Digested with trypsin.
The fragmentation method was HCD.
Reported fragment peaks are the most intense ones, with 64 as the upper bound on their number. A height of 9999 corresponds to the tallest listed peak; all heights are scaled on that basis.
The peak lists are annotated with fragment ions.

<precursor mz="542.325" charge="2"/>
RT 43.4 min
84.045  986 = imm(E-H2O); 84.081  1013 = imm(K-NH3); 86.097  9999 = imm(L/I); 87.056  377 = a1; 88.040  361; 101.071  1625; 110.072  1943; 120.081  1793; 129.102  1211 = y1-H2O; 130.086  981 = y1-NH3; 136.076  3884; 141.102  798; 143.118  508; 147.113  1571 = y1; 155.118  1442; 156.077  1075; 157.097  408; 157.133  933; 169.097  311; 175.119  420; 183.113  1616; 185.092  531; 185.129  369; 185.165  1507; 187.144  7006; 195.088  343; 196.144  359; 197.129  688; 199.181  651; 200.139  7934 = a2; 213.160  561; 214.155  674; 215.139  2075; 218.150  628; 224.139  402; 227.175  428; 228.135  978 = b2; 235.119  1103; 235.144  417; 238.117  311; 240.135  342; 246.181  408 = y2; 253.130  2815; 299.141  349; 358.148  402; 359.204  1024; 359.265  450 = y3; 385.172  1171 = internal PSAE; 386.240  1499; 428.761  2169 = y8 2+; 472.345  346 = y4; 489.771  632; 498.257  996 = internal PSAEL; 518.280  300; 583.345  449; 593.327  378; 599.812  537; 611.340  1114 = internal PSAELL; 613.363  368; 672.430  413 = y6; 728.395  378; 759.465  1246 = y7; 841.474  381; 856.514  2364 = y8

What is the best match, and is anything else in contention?
NLPSAELLVK 99%

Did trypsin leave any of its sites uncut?
It has none.

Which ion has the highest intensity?
What appears at m/z 86.097 is imm(L/I), namely the immonium ion of leucine or isoleucine.

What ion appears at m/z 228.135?
It is b2 at m/z 228.135: the first 2 residues (NL), charge 1+.